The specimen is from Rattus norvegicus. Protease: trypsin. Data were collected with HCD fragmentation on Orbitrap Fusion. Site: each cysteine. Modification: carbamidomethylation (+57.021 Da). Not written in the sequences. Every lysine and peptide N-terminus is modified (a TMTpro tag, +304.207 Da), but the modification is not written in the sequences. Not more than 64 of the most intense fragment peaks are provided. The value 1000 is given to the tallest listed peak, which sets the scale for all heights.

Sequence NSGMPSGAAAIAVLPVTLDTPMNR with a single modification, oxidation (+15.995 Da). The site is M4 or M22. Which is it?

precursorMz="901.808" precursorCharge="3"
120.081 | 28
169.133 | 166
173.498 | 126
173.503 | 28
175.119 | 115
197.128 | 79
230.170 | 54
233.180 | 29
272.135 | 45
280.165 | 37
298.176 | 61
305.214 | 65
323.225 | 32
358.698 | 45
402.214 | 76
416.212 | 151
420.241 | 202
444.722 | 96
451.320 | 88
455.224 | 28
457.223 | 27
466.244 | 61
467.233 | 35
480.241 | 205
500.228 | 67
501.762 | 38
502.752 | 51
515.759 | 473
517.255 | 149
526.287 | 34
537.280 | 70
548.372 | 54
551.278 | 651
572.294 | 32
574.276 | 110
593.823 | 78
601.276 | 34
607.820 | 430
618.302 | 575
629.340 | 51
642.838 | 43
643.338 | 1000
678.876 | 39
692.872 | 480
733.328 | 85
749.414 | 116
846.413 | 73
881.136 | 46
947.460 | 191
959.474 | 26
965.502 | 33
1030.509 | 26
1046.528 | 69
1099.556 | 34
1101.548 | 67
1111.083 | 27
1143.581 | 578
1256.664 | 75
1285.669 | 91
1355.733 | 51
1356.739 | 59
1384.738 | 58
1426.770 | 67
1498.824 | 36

The modification lies on M4, hence NSGM[+15.9949]PSGAAAIAVLPVTLDTPMNR. The fragment evidence, y(5) at 618.302, y(8) at 947.460 and y(10) at 1143.581, agrees with M4 but not with M22.

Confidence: firm
Assigned peaks: 1143.581 -> y(10); 618.302 -> y(5); 947.460 -> y(8); 517.255 -> y(4); 175.119 -> y(1); 733.328 -> y(6); 1256.664 -> y(11); 846.413 -> y(7); 1046.528 -> y(9); 500.228 -> y(4)-NH3; 1426.770 -> y(13); 305.214 -> cleaved tag; 298.176 -> internal PVT; 1356.739 -> y(12) M+1; 1355.733 -> y(12); 272.135 -> y(2)-NH3; 280.165 -> internal PVT-H2O; 526.287 -> internal PVTLD; 601.276 -> y(5)-NH3; 572.294 -> y(10)^2+; 455.224 -> internal PSGAAA